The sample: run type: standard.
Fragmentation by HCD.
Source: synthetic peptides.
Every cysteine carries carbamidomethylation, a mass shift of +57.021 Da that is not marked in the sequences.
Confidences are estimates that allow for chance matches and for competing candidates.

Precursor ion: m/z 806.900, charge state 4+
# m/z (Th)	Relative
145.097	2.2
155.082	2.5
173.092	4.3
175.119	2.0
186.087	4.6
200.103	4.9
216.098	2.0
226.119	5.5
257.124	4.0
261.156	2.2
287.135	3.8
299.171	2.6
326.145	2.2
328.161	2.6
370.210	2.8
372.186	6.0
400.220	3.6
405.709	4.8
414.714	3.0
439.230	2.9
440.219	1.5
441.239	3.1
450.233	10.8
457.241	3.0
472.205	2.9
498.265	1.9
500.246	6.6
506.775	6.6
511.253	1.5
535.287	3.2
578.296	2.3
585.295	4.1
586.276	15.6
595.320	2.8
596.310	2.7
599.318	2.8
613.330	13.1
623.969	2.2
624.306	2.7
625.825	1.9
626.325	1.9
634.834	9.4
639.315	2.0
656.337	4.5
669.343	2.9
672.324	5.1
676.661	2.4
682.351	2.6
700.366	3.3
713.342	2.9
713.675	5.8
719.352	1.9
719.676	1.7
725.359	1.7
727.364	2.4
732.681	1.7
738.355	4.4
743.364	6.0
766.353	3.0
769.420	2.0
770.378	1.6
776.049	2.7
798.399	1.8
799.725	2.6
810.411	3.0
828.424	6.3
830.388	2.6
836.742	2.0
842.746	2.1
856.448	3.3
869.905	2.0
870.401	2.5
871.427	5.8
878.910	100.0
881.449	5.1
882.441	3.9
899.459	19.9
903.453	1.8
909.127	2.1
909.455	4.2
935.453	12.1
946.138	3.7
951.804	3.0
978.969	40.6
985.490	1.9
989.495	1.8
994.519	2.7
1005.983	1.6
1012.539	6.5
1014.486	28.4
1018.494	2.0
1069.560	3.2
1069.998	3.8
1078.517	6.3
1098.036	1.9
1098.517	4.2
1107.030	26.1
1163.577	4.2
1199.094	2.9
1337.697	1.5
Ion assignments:
a2 145.097
b2-H2O 155.082
b2 173.092
y1 175.119
int. GQ 186.087
int. AQ 200.103
int. SQ 216.098
b3-H2O 226.119
int. QQ 257.124
int. SQA 287.135
int. LGQ 299.171
int. AQQ 328.161
int. QQL 370.210
b4 372.186
int. LSQA 400.220
int. QQLS 457.241
y3 472.205
b5 500.246
y4 585.295
y14+++ 586.276
b6-H2O 595.320
b6-NH3 596.310
b6 613.330
y15+++ 623.969
y15+++ iso1 624.306
y5 672.324
y17+++ 676.661
b7-H2O 682.351
b7 700.366
y18+++ 719.352
y6-H2O 725.359
y19+++ 738.355
y6 743.364
y12++ 766.353
y20+++ 776.049
y21+++ 799.725
b8-H2O 810.411
b8 828.424
y13++ 830.388
y7 856.448
y14-H2O++ 869.905
y14-NH3++ 870.401
y23+++ 871.427
y14++ 878.910
b9-H2O 881.449
b9-NH3 882.441
b9 899.459
y24+++ 909.127
y24+++ iso1 909.455
y15++ 935.453
y25+++ 951.804
y16++ 978.969
y8 985.490
y17-NH3++ 1005.983
b10 1012.539
y17++ 1014.486
b11 1069.560
y18-NH3++ 1069.998
y18++ 1078.517
y19-H2O++ 1098.036
y19-NH3++ 1098.517
y19++ 1107.030
y20++ 1163.577
y21++ 1199.094
b14-H2O 1337.697
Putative peptide: ATAQQLSQALGQASLPQECEKELASLCHR, very strong, 99%
Modified residues: only the fixed ones
Chemical formula: C133H222N42O47S2
Calculated mass: 3223.5714 Da
Intensity explained: 81%
Measured neutral mass: 3223.571 Da
Stretches of unproven order: A1-T2, A3-Q4, E18-K21, C27-H28